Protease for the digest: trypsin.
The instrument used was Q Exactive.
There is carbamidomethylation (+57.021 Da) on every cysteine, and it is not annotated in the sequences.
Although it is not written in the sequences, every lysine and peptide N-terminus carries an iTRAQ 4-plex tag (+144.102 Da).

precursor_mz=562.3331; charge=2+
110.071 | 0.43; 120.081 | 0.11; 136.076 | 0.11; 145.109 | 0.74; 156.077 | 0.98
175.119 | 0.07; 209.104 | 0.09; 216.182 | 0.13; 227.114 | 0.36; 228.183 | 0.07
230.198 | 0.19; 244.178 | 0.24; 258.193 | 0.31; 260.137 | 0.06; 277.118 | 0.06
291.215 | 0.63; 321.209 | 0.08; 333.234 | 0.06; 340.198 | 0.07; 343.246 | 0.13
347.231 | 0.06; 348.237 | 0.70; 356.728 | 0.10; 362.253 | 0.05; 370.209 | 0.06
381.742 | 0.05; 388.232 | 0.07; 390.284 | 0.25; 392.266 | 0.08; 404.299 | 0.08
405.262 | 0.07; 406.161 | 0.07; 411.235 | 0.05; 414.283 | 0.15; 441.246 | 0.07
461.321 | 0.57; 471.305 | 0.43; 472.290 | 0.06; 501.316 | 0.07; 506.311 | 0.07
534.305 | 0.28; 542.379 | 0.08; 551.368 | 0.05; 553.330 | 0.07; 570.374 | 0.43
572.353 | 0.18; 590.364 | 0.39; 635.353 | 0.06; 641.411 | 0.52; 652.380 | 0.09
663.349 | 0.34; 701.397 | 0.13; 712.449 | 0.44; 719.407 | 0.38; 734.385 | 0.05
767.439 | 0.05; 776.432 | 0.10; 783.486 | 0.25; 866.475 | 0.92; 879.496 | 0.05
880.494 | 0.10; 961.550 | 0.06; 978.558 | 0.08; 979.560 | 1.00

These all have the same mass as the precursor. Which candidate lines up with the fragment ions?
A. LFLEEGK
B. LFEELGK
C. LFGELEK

B, which is LFEELGK. The b and y ions that match come to 7 for A, 11 for B and 5 for C.

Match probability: 99%
Explained peaks:
  866.475 y6
  145.109 whole tag
  348.237 y2
  291.215 y1
  461.321 y3
  590.364 y4
  719.407 y5
  663.349 b4
  258.193 b1
  534.305 b3
  230.198 a1
  572.353 y4-H2O
  701.397 y5-H2O
  120.081 F immonium
  776.432 b5
  553.330 prec-H2O^2
  405.262 b2
  406.161 int. FEE
  506.311 a3
  635.353 a4